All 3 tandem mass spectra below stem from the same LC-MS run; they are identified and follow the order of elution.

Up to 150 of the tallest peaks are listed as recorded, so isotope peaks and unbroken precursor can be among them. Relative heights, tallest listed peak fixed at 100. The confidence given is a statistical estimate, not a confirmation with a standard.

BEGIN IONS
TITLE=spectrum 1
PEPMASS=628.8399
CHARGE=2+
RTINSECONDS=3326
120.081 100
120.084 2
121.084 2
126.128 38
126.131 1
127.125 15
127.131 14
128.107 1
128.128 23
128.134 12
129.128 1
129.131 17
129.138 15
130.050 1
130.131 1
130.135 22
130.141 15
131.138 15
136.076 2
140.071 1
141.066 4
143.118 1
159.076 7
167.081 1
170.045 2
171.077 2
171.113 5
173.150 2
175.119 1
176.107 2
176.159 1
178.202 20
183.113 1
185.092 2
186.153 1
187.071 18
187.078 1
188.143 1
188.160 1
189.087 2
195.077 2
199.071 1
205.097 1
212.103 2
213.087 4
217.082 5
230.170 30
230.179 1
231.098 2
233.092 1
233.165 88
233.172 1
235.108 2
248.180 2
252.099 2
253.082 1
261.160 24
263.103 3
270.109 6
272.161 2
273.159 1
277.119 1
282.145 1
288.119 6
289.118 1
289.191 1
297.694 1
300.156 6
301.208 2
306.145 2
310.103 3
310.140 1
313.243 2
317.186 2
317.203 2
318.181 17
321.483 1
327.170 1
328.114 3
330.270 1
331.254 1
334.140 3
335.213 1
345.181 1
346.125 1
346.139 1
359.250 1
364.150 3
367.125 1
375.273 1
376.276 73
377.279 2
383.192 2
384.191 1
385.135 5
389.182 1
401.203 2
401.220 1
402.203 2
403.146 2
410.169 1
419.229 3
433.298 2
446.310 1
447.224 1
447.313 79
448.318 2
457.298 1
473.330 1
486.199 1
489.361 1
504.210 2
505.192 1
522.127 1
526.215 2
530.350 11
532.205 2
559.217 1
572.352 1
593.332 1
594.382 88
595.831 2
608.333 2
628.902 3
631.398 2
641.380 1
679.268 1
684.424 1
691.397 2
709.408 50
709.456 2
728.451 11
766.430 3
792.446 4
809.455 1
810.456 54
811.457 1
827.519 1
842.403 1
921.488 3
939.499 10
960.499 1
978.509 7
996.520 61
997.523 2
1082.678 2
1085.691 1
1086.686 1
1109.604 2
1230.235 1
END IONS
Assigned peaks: 376.276 (y1+), 447.313 (y2+), 594.382 (y3+), 709.408 (y4+), 810.456 (y5+), 939.499 (y6+), 996.520 (y7+), 1109.604 (y8+), 261.160 (b2+), 318.181 (b3+), 447.224 (b4+), 359.250 (y1-NH3+), 691.397 (y4-H2O+), 792.446 (y5-H2O+), 921.488 (y6-H2O+), 978.509 (y7-H2O+), 233.165 (a2+), 419.229 (a4+), 143.118 (internal LG-CO), 159.076 (internal GE-CO), 171.113 (internal LG), 187.071 (internal GE), 189.087 (internal TD-CO), 199.071 (internal TD-H2O), 213.087 (internal ET-H2O), 217.082 (internal TD), 231.098 (internal ET), 235.108 (internal DF-CO), 263.103 (internal DF), 270.109 (internal GET-H2O), 282.145 (internal LGE-H2O), 288.119 (internal GET), 300.156 (internal LGE), 328.114 (internal ETD-H2O), 334.140 (internal DFA), 346.125 (internal ETD), 346.139 (internal TDF-H2O), 364.150 (internal TDF), 401.203 (internal LGET), 403.146 (internal GETD), 120.081 (imm(F)), 230.170 (whole tag), 126.128 (tag reporter), 126.131 (tag reporter), 127.125 (tag reporter), 127.131 (tag reporter), 128.128 (tag reporter), 128.134 (tag reporter), 129.128 (tag reporter), 129.131 (tag reporter), 129.138 (tag reporter), 130.131 (tag reporter), 130.135 (tag reporter), 130.141 (tag reporter), 131.138 (tag reporter), 121.084 (imm(F) M+1), 377.279 (y1+ M+1), 448.318 (y2+ M+1), 811.457 (y5+ M+1), 997.523 (y7+ M+1)
Hits:
1. FLGETDFAK(+229.16): 99%
Precursor mass error: +0.1 ppm
Bonds covered: 8 of 8
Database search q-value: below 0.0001
Taxon: Mus musculus

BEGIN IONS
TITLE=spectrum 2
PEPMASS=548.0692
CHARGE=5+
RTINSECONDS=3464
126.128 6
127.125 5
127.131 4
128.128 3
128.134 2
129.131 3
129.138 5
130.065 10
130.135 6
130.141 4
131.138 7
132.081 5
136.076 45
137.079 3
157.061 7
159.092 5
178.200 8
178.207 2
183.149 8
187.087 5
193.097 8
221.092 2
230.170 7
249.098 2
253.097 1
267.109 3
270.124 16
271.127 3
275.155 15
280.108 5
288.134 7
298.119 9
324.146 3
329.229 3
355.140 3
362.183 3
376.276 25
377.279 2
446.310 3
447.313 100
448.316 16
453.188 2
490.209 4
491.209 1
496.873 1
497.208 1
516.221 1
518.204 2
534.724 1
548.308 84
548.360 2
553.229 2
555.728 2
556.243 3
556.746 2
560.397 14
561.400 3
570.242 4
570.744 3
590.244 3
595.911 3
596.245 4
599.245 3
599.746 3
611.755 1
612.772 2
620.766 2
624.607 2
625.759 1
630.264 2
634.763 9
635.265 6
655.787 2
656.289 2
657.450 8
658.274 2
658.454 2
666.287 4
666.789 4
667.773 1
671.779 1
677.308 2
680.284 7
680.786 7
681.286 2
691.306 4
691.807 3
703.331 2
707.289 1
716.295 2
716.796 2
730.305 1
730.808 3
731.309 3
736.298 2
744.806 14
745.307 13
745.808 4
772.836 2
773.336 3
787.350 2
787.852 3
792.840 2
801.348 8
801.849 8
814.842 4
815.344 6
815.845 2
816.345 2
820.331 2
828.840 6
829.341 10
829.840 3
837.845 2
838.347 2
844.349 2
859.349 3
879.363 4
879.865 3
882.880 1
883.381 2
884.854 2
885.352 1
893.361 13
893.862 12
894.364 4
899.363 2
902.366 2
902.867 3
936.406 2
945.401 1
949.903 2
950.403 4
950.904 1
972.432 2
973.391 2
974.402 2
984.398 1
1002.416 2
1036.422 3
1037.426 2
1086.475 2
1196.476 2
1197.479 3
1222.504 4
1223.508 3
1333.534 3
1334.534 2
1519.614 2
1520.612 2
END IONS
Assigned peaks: 376.276 (y1+), 447.313 (y2+), 560.397 (y3+), 657.450 (y4+), 329.229 (y4++), 1002.416 (b9+), 837.845 (b14++), 902.366 (b15++), 298.119 (b2-H2O+), 355.140 (b3-H2O+), 518.204 (b4-H2O+), 984.398 (b9-H2O+), 1196.476 (b11-H2O+), 1333.534 (b12-H2O+), 1519.614 (b13-H2O+), 828.840 (b14-H2O++), 893.361 (b15-H2O++), 949.903 (b16-H2O++), 950.403 (b16-NH3++), 288.134 (a2+), 193.097 (internal GY-CO), 221.092 (internal GY), 249.098 (internal HE-H2O), 267.109 (internal HE), 324.146 (internal HW), 453.188 (internal WHE), 590.244 (internal HWHE), 136.076 (imm(Y)), 159.092 (imm(W)), 230.170 (whole tag), 126.128 (tag reporter), 127.125 (tag reporter), 127.131 (tag reporter), 128.128 (tag reporter), 128.134 (tag reporter), 129.131 (tag reporter), 129.138 (tag reporter), 130.135 (tag reporter), 130.141 (tag reporter), 131.138 (tag reporter), 137.079 (imm(Y) M+1), 377.279 (y1+ M+1), 448.316 (y2+ M+1), 561.400 (y3+ M+1), 658.454 (y4+ M+1), 829.341 (b14-H2O++ M+1), 829.840 (b14-H2O++ M+2), 838.347 (b14++ M+1), 893.862 (b15-H2O++ M+1), 894.364 (b15-H2O++ M+2), 902.867 (b15++ M+1), 950.904 (b16-NH3++ M+1), 1197.479 (b11-H2O+ M+1), 1334.534 (b12-H2O+ M+1), 1520.612 (b13-H2O+ M+1)
Hits:
1. EWGYASHNGPDHWHELYPIAK(+229.16): 90%
Precursor mass error: +0.5 ppm
Bonds covered: 7 of 20
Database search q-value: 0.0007
Taxon: Mus musculus

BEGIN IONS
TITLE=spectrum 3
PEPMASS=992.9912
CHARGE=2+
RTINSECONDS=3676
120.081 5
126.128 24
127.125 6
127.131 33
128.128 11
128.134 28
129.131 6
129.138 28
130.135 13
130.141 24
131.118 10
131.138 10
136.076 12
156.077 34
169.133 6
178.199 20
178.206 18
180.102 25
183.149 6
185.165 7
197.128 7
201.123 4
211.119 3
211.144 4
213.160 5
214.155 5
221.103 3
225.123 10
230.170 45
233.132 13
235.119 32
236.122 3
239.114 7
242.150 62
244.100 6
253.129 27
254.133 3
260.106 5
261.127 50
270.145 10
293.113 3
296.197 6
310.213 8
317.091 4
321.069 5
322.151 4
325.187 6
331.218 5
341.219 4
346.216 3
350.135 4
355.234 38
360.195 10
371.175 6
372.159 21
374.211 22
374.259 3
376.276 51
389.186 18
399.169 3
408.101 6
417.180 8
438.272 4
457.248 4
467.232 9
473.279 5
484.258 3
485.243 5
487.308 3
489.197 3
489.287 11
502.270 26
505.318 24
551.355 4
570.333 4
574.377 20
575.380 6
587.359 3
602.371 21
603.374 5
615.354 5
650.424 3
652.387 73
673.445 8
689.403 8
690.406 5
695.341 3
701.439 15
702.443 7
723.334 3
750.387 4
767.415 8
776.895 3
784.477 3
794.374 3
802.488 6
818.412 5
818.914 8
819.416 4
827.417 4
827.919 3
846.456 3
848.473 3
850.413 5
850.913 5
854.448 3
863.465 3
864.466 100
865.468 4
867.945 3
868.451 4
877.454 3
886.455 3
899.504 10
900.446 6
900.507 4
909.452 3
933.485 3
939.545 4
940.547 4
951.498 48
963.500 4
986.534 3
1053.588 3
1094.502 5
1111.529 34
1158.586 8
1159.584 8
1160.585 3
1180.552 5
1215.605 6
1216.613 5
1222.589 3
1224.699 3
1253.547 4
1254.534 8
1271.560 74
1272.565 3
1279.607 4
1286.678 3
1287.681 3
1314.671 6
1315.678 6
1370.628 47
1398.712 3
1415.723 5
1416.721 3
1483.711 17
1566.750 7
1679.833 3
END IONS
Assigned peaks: 376.276 (y1+), 505.318 (y2+), 652.387 (y3+), 767.415 (y4+), 864.466 (y5+), 951.498 (y6+), 1111.529 (y7+), 1271.560 (y8+), 1370.628 (y9+), 1483.711 (y10+), 242.150 (b2+), 355.234 (b3+), 502.270 (b4+), 615.354 (b5+), 487.308 (y2-H2O+), 750.387 (y4-NH3+), 846.456 (y5-H2O+), 933.485 (y6-H2O+), 1094.502 (y7-NH3+), 1253.547 (y8-H2O+), 1254.534 (y8-NH3+), 1566.750 (y11-CH4SO+), 1679.833 (y12-CH4SO+), 225.123 (b2-NH3+), 438.272 (b4-CH4SO+), 484.258 (b4-H2O+), 485.243 (b4-NH3+), 551.355 (b5-CH4SO+), 650.424 (b6-CH4SO+), 214.155 (a2+), 587.359 (a5+), 185.165 (internal IV-CO), 213.160 (internal IV), 233.132 (internal LM(+15.99)-CO), 260.106 (internal VC(+57.02)), 261.127 (internal LM(+15.99)), 321.069 (internal C(+57.02)C(+57.02)), 360.195 (internal M(+15.99)IV), 374.211 (internal LM(+15.99)I), 389.186 (internal QLM(+15.99)), 408.101 (internal C(+57.02)C(+57.02)S), 473.279 (internal LM(+15.99)IV), 489.197 (internal PDFE), 120.081 (imm(F)), 230.170 (whole tag), 126.128 (tag reporter), 127.125 (tag reporter), 127.131 (tag reporter), 128.128 (tag reporter), 128.134 (tag reporter), 129.131 (tag reporter), 129.138 (tag reporter), 130.135 (tag reporter), 130.141 (tag reporter), 131.138 (tag reporter), 865.468 (y5+ M+1), 1272.565 (y8+ M+1)
Hits:
1. IQLM(+15.99)IVC(+57.02)C(+57.02)SPDFEK(+229.16): 99%
Precursor mass error: +0.4 ppm
Bonds covered: 12 of 13
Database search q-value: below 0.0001
Taxon: Mus musculus

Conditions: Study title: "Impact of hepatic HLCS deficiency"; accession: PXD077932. The material is from Mus musculus. Recorded for this sample: run type: fraction series; material: liver; genotype: Hlcs floxed; time: 24 h fasted; tmt mix: eGFP-injected control and iCre-injected Hlcs liver knockout; fraction: 13. Enzyme used for proteolysis: trypsin. Acquired on Orbitrap Fusion Lumos with HCD.